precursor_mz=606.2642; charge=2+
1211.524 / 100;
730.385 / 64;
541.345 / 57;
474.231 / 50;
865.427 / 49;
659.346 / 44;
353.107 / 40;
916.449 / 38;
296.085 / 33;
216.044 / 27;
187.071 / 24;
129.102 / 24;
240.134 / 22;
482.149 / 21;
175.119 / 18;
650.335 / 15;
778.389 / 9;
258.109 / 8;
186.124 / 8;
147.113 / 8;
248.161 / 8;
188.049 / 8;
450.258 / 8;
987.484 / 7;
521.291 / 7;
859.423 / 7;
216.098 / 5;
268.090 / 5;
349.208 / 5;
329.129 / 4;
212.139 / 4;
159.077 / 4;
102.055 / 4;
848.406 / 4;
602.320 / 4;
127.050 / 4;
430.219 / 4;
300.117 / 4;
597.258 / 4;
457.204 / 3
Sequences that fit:
* GTDGESGKPGER plus a sodium ion in place of a proton (+21.982 Da), site not determined, 0.40
* other, 0.60
Assigned peaks: 102.055 [immonium E]; 159.077 [b(2)]; 175.119 [y(1)]; 268.090 [a(3)]; 296.085 [b(3)]; 353.107 [b(4)]; 430.219 [y(8) 2+]; 482.149 [b(5)]; 597.258 [precursor-H2O 2+]; 730.385 [y(7)]; 859.423 [y(8)]; 916.449 [y(9)]; 1211.524 [precursor]

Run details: Sample source (organism): Danio rerio. Conditions of this sample: material: larval heads. Proteins were digested with trypsin. Note that the instrument was Q Exactive. Fragments with a clear isotope pattern were recalculated as singly charged ions.